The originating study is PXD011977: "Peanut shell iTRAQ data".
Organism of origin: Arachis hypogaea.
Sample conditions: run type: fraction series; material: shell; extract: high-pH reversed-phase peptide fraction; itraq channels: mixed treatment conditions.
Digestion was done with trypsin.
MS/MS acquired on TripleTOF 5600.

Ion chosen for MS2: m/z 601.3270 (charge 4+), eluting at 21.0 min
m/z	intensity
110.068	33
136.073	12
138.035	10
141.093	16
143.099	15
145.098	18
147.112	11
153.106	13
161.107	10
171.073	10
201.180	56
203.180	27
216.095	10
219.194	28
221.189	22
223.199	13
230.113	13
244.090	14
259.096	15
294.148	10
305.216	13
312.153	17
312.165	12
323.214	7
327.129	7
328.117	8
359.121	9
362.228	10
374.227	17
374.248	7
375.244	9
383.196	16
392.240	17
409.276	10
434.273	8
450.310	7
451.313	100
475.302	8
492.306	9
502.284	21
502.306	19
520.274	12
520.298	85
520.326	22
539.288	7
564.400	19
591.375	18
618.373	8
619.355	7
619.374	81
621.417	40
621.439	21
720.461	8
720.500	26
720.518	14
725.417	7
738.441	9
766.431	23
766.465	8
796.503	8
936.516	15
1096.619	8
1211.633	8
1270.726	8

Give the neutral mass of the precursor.
Mass (neutral) 2401.279 Da, computed as (m/z − 1.00728) × 4.

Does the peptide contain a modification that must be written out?
Yes. Modification entry: an iTRAQ 8-plex tag on the N-terminus and an iTRAQ 8-plex tag on K17.

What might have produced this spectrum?
(+304.21)-SQVFSTAADNQTQVGIK(+304.21)
Confidence: 99%
Alternative assignments: nothing close

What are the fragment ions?
int QT at 230.113, b1 at 392.240, y1 at 451.313, y6^2 at 475.302, a2 at 492.306, b2-H2O at 502.284, b2 at 520.298, y2 at 564.400, a3 at 591.375, b3 at 619.374, y3 at 621.417, y4 at 720.500, a4 at 738.441, b4 at 766.431, b6-H2O at 936.516, b9 at 1211.633

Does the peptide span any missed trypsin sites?
Zero missed sites.

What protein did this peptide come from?
Heat shock 70 kDa protein, mitochondrial (Ahy_A10g050887, A0A445BAR6), residues 463 to 479 (not unique: other genes encoding it, 3).

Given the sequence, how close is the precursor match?
m/z calculated: 601.3338. Resulting error: -11.4 ppm.

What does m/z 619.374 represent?
Ion: b3. m/z: 619.374. Corresponds to the first 3 residues (SQV), charge 1+.